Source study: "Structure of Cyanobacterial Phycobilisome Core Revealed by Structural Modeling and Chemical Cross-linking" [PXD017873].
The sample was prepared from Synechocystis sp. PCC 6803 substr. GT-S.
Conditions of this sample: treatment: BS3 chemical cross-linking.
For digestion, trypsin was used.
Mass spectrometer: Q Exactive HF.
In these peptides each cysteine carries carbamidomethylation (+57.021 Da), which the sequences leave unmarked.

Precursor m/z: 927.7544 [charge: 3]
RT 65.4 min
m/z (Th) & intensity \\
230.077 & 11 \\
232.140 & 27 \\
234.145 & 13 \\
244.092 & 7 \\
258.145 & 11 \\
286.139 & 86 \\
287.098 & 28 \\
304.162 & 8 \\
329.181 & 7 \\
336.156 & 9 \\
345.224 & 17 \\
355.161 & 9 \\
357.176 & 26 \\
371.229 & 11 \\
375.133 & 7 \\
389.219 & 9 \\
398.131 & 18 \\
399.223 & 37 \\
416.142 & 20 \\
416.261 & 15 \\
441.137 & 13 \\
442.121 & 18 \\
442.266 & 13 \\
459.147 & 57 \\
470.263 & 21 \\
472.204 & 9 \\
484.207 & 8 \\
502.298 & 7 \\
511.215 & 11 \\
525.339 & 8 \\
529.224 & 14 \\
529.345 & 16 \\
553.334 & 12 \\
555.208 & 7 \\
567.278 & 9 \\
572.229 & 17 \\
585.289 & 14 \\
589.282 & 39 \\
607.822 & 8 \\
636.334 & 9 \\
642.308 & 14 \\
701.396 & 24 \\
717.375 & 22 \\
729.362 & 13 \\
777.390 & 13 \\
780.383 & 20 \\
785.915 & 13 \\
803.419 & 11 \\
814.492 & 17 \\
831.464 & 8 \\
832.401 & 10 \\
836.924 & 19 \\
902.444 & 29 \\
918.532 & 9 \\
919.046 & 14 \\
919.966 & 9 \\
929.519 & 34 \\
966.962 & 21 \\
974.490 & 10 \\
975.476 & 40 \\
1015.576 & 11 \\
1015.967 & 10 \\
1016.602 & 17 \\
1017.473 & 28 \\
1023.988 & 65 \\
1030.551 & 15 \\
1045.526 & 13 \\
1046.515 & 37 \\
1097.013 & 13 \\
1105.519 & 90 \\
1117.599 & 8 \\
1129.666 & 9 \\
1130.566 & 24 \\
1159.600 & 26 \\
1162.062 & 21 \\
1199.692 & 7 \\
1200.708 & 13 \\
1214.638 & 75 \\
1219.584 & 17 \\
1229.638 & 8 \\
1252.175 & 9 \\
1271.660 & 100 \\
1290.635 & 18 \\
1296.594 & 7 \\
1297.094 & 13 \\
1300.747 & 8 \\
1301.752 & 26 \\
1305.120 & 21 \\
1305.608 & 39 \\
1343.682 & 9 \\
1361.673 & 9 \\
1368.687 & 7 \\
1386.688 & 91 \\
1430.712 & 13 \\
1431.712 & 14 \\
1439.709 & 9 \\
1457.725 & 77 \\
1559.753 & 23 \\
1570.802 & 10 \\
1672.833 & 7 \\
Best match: (carb)-EGNDLYNEMIESNVINADKPEESK
Estimated confidence: probable
Mods: carbamylation on the N-terminus | Matched intensity: 38% | Bonds covered: 19 of 23 | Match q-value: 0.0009 | Source protein: ATP synthase subunit beta (atpD, P26527) | Protein's organism: Synechocystis sp. | Measured neutral mass: 2780.241 Da | Order taken from the database: N16-A17, P20-E22, S23-K24
Fragment ions:
y2 +SK	234.145
y5 +PEE	589.282
y6 +K	717.375
y7 +D	832.401
y9 +NA	1017.473
y10 +I	1130.566
y11 +V	1229.638
y12 +N	1343.682
y13 +S	1430.712
y14 +E	1559.753
y14(2+)	780.383
y15 +I	1672.833
y15(2+)	836.924
y16(2+) +M	902.444
y17(2+) +E	966.962
y18(2+) +N	1023.988
y19(2+) +Y	1105.519
y20(2+) +L	1162.062
y21(2+) +D	1219.584
y23(2+) +GN	1305.120
b2 +(carb)-EG	230.077
b4 +ND	459.147
b5 +L	572.229
y5-H2O(2+)	286.139
y23-NH3(2+)	1296.594
b4-H2O	441.137
b4-NH3	442.121
b5-NH3	555.208
int(GND)	287.098
int(NEM)	375.133
y23-NH3(2+) iso1	1297.094
y13 iso1	1431.712